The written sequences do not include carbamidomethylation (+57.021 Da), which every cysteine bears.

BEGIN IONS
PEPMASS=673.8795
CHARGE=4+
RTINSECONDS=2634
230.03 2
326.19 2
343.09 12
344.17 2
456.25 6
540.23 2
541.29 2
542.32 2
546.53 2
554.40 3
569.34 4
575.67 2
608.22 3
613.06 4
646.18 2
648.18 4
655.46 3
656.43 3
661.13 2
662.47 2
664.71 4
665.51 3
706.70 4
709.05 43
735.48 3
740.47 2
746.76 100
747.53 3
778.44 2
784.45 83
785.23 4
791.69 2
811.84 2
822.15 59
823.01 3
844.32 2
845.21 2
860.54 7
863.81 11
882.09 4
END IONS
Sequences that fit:
1. NDLLITSVLSGNRNFEGRIHPLVK (99%)
Elemental formula: C119H198N36O35
Calculated monoisotopic mass: 2691.4820 Da
Explained intensity: 76%
Bonds covered: 4 of 23
Protein match: Aconitate hydratase A (citB, P09339)
Location: 537-560
Observed mass: 2691.489 Da
Stretches of unproven order: N1-D2, T6-R13, N14-K24
Ion assignments:
- y11++, 655.46
- y19+++, 709.05
- y21+++, 784.45
- y22+++, 822.15
- b3+, 343.09
- b5+, 569.34
- b3-NH3+, 326.19
- y20+++ or b20+++, 746.76

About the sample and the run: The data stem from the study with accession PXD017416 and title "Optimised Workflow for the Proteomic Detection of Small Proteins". The sample analysed here came from Bacillus subtilis subsp. subtilis str. 168. Conditions of this sample: strain: 168 trp+; material: cells (intracellular proteins); extract: Lys-C digest; method: LTQ Orbitrap Elite, CID. Fragmentation technique: CID. The fragment scans are low resolution (about ±0.5 m/z).